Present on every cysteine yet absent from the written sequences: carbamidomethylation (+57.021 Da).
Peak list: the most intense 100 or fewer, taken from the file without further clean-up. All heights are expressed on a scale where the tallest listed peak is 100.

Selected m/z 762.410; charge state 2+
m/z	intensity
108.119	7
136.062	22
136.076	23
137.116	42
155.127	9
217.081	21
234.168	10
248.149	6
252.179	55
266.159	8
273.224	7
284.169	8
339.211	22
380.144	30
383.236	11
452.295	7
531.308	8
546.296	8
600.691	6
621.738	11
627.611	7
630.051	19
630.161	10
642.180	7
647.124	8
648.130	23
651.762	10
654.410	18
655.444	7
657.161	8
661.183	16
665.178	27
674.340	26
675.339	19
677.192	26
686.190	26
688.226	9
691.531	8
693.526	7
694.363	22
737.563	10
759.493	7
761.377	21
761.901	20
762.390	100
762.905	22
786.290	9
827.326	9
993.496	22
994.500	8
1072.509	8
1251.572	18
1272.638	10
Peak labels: 155.127 [y1 +K[Label:13C(6)15N(2)]] | 252.179 [y2 +P] | 339.211 [y3 +S] | 452.295 [y4 +I] | 993.496 [y9] | 694.363 [y12^2 +K[Label:13C(6)15N(2)]EE] | 273.224 [b2 +K[Label:13C(6)15N(2)]K[Label:13C(6)15N(2)]] | 531.308 [b4 +EE] | 1072.509 [b9] | 1272.638 [b11 +IS] | 137.116 [y1-H2O] | 234.168 [y2-H2O] | 994.500 [y9+i]
Peptide call: K[Label:13C(6)15N(2)]K[Label:13C(6)15N(2)]EEPSQNDISPK[Label:13C(6)15N(2)]
Confidence: 99%
Not ruled out: none
Molecular formula: C45[13C]18H106N12[15N]6O24
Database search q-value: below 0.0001
Protein match: Nucleolar RNA helicase 2 (DDX21, Q9NR30)
Protein's organism: Homo sapiens
Observed mass: 1522.805 Da
Residues whose order the peaks leave open: P5-D9

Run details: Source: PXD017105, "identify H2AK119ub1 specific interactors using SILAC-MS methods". Source species: Homo sapiens. The sample: strain: HEK293T; material: nuclear extract pull-down; extract: mononucleosome pull-down, in-gel digest; bait: H2AK119ub1 mononucleosome and unmodified H2A mononucleosome mixed. Proteolytic enzyme: trypsin. Spectra were recorded on Q Exactive using HCD fragmentation.